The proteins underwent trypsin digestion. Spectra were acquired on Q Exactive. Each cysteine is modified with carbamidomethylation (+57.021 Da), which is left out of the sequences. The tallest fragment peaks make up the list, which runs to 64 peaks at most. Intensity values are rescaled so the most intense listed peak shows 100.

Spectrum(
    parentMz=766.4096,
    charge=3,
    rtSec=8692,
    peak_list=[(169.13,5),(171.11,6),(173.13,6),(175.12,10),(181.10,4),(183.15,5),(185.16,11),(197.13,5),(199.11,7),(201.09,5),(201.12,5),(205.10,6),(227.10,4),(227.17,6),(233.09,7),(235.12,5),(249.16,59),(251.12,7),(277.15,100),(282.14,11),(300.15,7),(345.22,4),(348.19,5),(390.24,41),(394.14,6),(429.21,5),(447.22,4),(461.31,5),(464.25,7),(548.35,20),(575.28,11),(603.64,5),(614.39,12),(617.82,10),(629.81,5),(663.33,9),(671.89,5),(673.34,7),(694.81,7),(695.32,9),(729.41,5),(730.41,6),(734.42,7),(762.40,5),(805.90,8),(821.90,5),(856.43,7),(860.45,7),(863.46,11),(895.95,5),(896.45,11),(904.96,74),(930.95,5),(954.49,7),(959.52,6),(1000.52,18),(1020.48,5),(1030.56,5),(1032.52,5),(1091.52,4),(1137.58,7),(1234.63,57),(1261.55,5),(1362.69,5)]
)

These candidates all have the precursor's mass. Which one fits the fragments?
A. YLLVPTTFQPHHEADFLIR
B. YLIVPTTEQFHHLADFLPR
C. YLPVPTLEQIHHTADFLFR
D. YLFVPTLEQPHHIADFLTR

Chosen: A (YLLVPTTFQPHHEADFLIR). Ion matches (b and y): 15 for A, 7 for B, 2 for C and 2 for D.

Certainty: 99%
Fragment assignments: 277.15 = b2; 904.96 = y15++; 249.16 = a2; 1234.63 = y10; 390.24 = b3; 548.35 = y4; 1000.52 = y8; 575.28 = internal-PTTFQ; 896.45 = y15-NH3++; 282.14 = internal-PTT-H2O; 863.46 = y7; 175.12 = y1; 617.82 = y10++; 805.90 = y13++; 856.43 = y14++; 954.49 = y16++; 734.42 = y6; 300.15 = internal-PTT; 199.11 = internal-PT; 1137.58 = y9; 171.11 = internal-PT-CO; 227.17 = internal-LL; 895.95 = y15-H2O++; 197.13 = internal-VP; 201.09 = internal-EA; 1362.69 = y11; 169.13 = internal-VP-CO; 235.12 = internal-PH; 447.22 = internal-PTTF; 181.10 = internal-PT-H2O